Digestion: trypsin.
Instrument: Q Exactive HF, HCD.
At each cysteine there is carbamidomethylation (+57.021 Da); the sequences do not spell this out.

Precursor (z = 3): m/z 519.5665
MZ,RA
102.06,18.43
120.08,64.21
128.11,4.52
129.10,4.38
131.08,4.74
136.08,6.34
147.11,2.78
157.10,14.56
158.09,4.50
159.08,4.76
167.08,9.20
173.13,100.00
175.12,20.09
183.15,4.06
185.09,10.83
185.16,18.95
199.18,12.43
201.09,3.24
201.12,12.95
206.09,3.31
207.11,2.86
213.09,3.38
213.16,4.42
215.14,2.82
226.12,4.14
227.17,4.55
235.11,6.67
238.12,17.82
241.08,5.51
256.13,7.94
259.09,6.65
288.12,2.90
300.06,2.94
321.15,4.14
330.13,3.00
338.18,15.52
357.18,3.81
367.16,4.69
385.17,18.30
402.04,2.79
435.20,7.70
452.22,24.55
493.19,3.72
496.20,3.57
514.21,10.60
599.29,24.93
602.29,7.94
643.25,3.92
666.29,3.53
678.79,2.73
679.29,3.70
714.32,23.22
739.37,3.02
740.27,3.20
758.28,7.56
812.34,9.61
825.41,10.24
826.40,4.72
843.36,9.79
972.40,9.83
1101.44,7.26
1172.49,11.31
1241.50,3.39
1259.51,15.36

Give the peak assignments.
y1 +R at 175.12 | y2 +Y at 338.18 | y3 +N at 452.22 | y4 +F at 599.29 | y7 +EED at 972.40 | y8 +E at 1101.44 | y9 +A at 1172.49 | y10 +S at 1259.51 | y11 2+ +P at 678.79 | b2 +SI at 201.12 | y1-NH3 at 158.09 | y2-NH3 at 321.15 | y3-NH3 at 435.20 | y10-H2O at 1241.50 | a2 at 173.13 | int(SA-CO) at 131.08 | int(PS-CO) at 157.10 | int(SA) at 159.08 | int(PS-H2O) at 167.08 | int(PS) at 185.09 | int(AE) at 201.09 | int(PSA-H2O) at 238.12 | int(EE-H2O) at 241.08 | int(PSA) at 256.13 | int(EE) at 259.09 | int(SAE) at 288.12 | int(AEE) at 330.13 | int(PSAE) at 385.17 | int(PSAEE) at 514.21 | int(PSAEEE) at 643.25 | imm(E) at 102.06 | imm(F) at 120.08 | imm(Y) at 136.08 | y11 2+ 13C at 679.29

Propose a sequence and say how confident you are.
1. SIPSAEEEDFNYR (0.99)